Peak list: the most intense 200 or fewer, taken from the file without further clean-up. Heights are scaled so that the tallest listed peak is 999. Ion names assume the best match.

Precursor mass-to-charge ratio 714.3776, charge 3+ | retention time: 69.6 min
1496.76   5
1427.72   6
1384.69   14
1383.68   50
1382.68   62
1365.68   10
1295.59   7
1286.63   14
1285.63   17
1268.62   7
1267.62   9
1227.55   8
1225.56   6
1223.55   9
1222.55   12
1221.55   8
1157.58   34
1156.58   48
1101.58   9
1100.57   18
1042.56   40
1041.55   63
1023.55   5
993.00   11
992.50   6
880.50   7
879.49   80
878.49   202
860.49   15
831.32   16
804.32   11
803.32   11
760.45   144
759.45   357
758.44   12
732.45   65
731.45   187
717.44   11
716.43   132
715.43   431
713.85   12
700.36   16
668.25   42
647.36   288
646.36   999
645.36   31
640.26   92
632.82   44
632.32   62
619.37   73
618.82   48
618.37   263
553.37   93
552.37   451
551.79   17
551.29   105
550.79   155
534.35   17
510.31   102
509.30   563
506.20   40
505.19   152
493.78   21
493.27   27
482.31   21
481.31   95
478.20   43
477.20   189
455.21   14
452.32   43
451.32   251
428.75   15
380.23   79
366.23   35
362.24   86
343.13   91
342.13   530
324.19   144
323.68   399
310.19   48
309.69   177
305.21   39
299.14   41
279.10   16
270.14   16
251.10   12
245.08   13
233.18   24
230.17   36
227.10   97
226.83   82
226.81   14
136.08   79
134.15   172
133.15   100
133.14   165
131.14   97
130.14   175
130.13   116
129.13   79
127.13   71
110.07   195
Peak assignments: 451.32 (y1); 552.37 (y2); 878.49 (y4); 1041.55 (y5); 1156.58 (y6); 1285.63 (y7); 1382.68 (y8); 362.24 (b1); 509.30 (b2); 646.36 (b3); 323.68 (b3++); 759.45 (b4); 380.23 (b4++); 428.75 (b5++); 493.27 (b6++); 1100.57 (b7); 550.79 (b7++); 632.32 (b8++); 534.35 (y2-H2O); 860.49 (y4-H2O); 1023.55 (y5-H2O); 1267.62 (y7-H2O); 481.31 (a2); 618.37 (a3); 731.45 (a4); 227.10 (internal-PE); 245.08 (internal-ED); 251.10 (internal-DY-CO); 279.10 (internal-DY); 342.13 (internal-PED); 455.21 (internal-IPED); 505.19 (internal-PEDY); 668.25 (internal-PEDYY); 831.32 (internal-PEDYYY); 110.07 (H immonium); 136.08 (Y immonium); 305.21 (cleaved tag); 127.13 (reporter); 129.13 (reporter); 130.13 (reporter); 130.14 (reporter); 131.14 (reporter); 133.14 (reporter); 133.15 (reporter); 134.15 (reporter); 324.19 (b3++ 13C); 343.13 (internal-PED 13C); 452.32 (y1 13C); 482.31 (a2 13C); 493.78 (b6++ 13C); 506.20 (internal-PEDY 13C); 510.31 (b2 13C); 551.29 (b7++ 13C); 551.79 (b7++ 13C2); 553.37 (y2 13C); 619.37 (a3 13C); 632.82 (b8++ 13C); 647.36 (b3 13C); 732.45 (a4 13C); 760.45 (b4 13C); 879.49 (y4 13C); 880.50 (y4 13C2); 1042.56 (y5 13C); 1101.58 (b7 13C); 1157.58 (y6 13C); 1268.62 (y7-H2O 13C); 1286.63 (y7 13C); 1383.68 (y8 13C)
Candidate: [TMTpro]-GFHIPEDYYYTK[TMTpro]
Confidence: 99%
Other possibilities: none
PTMs: a TMTpro tag on the N-terminus and a TMTpro tag on K12 | Molecular formula: C90[13C]14H147N17[15N]4O27 | Calculated monoisotopic mass: 2140.1126 Da | Explained intensity: 83% | Bonds covered: 10 of 11 | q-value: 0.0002 | From protein: Glycine cleavage system H protein (gcvH, A0A1Z3NBC6) | Residues: 2-13 | Protein's organism: Bdellovibrio bacteriovorus | Precursor neutral mass: 2140.111 Da | Order not shown by the fragments: none

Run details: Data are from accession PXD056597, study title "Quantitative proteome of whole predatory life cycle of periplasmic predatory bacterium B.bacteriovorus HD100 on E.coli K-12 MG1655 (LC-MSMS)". The sample is from Bdellovibrio bacteriovorus HD100. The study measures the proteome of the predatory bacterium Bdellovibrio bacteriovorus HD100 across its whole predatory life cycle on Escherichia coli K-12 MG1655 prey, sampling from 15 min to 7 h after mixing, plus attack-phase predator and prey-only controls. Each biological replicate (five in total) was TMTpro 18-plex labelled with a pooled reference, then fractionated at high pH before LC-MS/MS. Recorded for this sample: strain: HD100 and K-12 MG1655; material: cell pellet; genotype: wild type; medium: Ca/HEPES buffer. Protein cleavage by trypsin. The instrument in this experiment was Orbitrap Fusion Lumos.